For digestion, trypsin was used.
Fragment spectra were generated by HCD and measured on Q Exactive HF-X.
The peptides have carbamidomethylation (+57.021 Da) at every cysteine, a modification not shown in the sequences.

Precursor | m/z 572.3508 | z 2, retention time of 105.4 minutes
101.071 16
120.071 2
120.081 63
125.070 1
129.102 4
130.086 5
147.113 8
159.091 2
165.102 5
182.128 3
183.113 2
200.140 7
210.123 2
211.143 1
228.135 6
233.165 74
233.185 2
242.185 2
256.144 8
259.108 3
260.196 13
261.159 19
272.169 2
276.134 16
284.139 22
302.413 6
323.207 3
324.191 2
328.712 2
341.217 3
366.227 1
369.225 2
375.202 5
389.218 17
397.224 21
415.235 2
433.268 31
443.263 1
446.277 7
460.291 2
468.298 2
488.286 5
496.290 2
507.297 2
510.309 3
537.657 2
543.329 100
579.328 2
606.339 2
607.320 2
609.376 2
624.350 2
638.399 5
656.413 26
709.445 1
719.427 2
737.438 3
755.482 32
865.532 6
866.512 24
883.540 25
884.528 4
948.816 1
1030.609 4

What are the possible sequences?
LFQVLPWLK 99%

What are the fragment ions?
147.113	y1
260.196	y2
446.277	y3
543.329	y4
272.169	y4++
656.413	y5
328.712	y5++
755.482	y6
883.540	y7
1030.609	y8
261.159	b2
389.218	b3
488.286	b4
129.102	y1-H2O
130.086	y1-NH3
242.185	y2-H2O
866.512	y7-NH3
507.297	y8-NH3++
233.165	a2
460.291	a4
200.140	int(QV-CO)
211.143	int(LP)
228.135	int(QV)
256.144	int(PW-CO)
276.134	int(FQ)
284.139	int(PW)
341.217	int(QVL)
375.202	int(FQV)
397.224	int(LPW)
496.290	int(VLPW)
510.309	int(LPWL)
101.071	immonium Q
120.081	immonium F
159.091	immonium W

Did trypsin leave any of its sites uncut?
Zero missed sites.

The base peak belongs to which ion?
m/z 543.329 corresponds to y4, i.e. the last 4 residues (PWLK), charge 1+.

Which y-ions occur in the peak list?
y1, y2, y3, y4, y5, y6, y7 and y8.